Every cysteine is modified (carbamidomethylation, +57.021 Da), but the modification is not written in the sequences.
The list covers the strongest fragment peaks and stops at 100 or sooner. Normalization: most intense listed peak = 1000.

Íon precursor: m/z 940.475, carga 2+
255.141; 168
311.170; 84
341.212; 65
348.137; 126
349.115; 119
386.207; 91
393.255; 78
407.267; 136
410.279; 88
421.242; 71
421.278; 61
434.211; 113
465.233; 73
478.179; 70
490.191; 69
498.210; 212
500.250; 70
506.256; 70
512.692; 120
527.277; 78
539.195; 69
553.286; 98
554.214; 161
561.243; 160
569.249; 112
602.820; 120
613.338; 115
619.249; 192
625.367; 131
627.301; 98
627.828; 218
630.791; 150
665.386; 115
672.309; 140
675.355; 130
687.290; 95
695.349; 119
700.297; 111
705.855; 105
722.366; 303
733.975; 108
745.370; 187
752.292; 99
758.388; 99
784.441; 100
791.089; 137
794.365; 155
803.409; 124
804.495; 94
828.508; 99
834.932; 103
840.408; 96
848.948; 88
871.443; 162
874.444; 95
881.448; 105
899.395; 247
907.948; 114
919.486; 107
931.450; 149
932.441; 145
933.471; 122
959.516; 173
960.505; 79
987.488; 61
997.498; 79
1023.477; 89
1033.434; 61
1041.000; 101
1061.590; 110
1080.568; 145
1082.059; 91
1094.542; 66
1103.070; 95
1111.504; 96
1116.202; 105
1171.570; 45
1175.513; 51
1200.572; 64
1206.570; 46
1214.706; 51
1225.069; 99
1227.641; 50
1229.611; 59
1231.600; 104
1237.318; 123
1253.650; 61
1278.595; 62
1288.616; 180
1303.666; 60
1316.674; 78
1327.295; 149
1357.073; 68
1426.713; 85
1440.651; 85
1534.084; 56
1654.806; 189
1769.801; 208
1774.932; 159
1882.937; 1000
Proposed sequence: LYGDNHFDNVLQAFVK [fairly high]
Chemical formula: C87H126N22O25
Intensity explained: 7%
Bonds covered: 5 of 15
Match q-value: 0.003
Species: Mus musculus
Labelled peaks:
- b_11+, 1288.616
- parent-H2O++, 931.450
- a_6+, 672.309
- b_6+, 700.297
- y_7+, 804.495
- y_3+, 393.255
- b_10+, 1175.513

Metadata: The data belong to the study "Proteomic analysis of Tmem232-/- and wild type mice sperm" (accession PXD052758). Sample from Mus musculus. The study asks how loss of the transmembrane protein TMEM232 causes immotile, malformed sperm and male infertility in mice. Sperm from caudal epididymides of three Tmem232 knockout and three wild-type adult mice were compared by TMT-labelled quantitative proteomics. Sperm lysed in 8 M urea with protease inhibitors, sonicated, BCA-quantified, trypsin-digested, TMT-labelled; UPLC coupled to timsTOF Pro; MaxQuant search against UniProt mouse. Sample conditions: material: sperm from caudal epididymis; time: 8 weeks old; multiplexed genotypes: Tmem232 knockout and wild type. The peptides come from proteins digested with trypsin. Note that the instrument was timsTOF Pro. The peak lists were processed by MaxQuant, which moves fragments of known charge to their 1+ m/z.